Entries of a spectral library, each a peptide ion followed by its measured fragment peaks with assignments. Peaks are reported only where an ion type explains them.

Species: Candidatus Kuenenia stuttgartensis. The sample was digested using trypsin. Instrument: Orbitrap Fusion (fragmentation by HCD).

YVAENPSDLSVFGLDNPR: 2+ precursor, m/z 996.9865
1416.7179; 1000 [y13] / 1004.5203; 582 [y9] / 818.4194; 562 [y7] / 235.1453; 458 [a2] / 263.1403; 394 [b2] / 671.3503; 389 [y6] / 386.2165; 331 [y3] / 1117.6046; 315 [y10]
315.1313; 290 [int. AEN] / 917.4884; 259 [y8] / 136.0764; 214 [imm(Y)] / 334.1776; 203 [b3] / 1531.7638; 196 [y14 iso1] / 1530.7593; 185 [y14] / 272.1730; 168 [y2] / 201.0881; 151 [int. AE]
1319.6638; 146 [y12] / 1232.6329; 145 [y11] / 501.2437; 125 [y4] / 708.8627; 120 [y13^2] / 463.2208; 111 [b4] / 577.2642; 105 [b5] / 300.1204; 104 [int. PSD] / 560.2375; 76 [b5-17]
244.0938; 76 [int. EN] / 413.2048; 64 [int. PSDL] / 435.2254; 63 [a4] / 1398.7067; 63 [y13-18] / 614.3284; 61 [y5] / 1730.8506; 56 [y16] / 300.1568; 50 [int. VAE] / 549.2673; 49 [a5]
Reliability: firm, 99%

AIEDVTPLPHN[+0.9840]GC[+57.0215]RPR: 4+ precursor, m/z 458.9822
157.1346; 1000 [a2] / 497.7386; 884 [y8^2] / 603.3091; 538 [y10^2 iso1] / 602.8079; 532 [y10^2] / 380.6820; 427 [y6^2] / 645.3292; 313 [y5] / 185.1297; 237 [b2] / 323.1681; 198 [y5^2]
760.3558; 169 [y6] / 449.2117; 148 [y7^2] / 489.2246; 141 [y8-17^2] / 653.8331; 139 [y11^2 iso1] / 350.1479; 136 [int. PHN[+0.9840]] / 653.3317; 127 [y11^2] / 554.2808; 108 [y9^2] / 743.3273; 93 [y6-17]
272.1734; 79 [y2] / 332.1614; 77 [y8^3]
Reliability: firm, 99%

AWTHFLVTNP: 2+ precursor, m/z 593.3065
756.3874; 1000 [b6] / 643.3026; 790 [b5] / 855.4565; 626 [b7] / 938.4944; 443 [b8-18] / 615.3076; 322 [a5] / 496.2333; 297 [b4] / 213.0884; 226 [y2-17] / 728.3926; 175 [a6]
230.1150; 174 [y2] / 386.1846; 144 [int. THF] / 956.5065; 142 [b8] / 1070.5475; 128 [b9] / 827.4595; 122 [a7] / 499.2696; 118 [int. THFL] / 738.3762; 108 [b6-18] / 120.0816; 107 [imm(F)]
258.1252; 101 [b2] / 1053.5234; 97 [b9-17] / 468.2382; 95 [a4] / 212.1043; 91 [y2-18] / 159.0927; 86 [imm(W)]
Reliability: firm, 99%